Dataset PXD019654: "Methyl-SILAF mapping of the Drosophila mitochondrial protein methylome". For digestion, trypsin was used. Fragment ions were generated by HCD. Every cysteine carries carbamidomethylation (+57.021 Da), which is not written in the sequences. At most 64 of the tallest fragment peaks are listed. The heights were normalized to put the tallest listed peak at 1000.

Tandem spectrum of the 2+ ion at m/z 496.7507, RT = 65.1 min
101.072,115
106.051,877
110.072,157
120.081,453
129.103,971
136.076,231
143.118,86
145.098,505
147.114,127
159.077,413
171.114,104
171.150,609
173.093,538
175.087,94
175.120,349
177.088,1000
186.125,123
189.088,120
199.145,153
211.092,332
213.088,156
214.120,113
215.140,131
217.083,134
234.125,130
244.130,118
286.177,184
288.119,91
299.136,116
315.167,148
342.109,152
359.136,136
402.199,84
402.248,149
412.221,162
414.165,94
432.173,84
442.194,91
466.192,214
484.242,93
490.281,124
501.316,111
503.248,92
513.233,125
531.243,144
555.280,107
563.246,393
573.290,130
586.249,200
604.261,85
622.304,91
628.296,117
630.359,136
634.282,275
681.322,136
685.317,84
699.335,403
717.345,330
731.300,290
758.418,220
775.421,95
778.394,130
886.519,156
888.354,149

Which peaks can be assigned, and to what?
[(106.051, "y(1)"), (177.088, "y(2)"), (173.093, "b(2)"), (286.177, "b(3)"), (573.290, "b(6)"), (717.345, "b(8)"), (159.077, "y(2)-H2O"), (315.167, "y(4)-H2O"), (402.199, "y(5)-H2O"), (484.242, "b(5)-H2O"), (555.280, "b(6)-H2O"), (699.335, "b(8)-H2O"), (145.098, "a(2)"), (244.130, "SGV internal"), (288.119, "TDA internal")]

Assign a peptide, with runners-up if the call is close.
TAITDASGVAS
Probability correct: 99%

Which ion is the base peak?
The m/z 177.088 peak is y(2), meaning the last 2 residues (AS), charge 1+.

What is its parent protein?
Heat shock protein 60A (Hsp60A, O02649), residues 523 to 533.

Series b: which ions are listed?
b2, b3, b6 and b8.